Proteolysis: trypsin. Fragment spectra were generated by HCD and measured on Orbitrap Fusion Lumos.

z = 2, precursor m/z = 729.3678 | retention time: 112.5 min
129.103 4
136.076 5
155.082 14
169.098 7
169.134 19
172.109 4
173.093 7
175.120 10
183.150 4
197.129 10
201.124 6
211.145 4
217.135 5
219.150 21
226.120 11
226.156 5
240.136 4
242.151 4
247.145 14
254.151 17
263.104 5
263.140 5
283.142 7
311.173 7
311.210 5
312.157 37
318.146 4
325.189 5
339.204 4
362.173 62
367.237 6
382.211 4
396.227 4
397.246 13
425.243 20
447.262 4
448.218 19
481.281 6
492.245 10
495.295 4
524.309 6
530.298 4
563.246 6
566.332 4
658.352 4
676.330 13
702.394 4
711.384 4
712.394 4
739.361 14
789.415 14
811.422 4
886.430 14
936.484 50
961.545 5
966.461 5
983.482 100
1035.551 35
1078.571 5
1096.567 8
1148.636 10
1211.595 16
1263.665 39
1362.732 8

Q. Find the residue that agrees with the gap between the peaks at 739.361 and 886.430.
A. The residue mass of phenylalanine (F) is 147.068, which matches the gap of 147.069.

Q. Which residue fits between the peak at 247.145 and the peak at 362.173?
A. Difference 115.028, in line with aspartate (D) (residue mass 115.027).

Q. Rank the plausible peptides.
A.
  VFDLPFGSC[Carbamidomethyl]LFR (99%)

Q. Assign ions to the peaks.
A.
y1	175.120
a2	219.150
b2	247.145
b3	362.173
y8^2	492.245
y6	739.361
y7	886.430
y8-17	966.461
y8	983.482
y9	1096.567
y10	1211.595

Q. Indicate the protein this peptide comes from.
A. BMP-binding endothelial regulator protein (BMPER, Q8N8U9), residues 230 to 241.

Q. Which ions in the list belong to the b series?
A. b2 and b3.

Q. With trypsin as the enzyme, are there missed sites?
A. None present.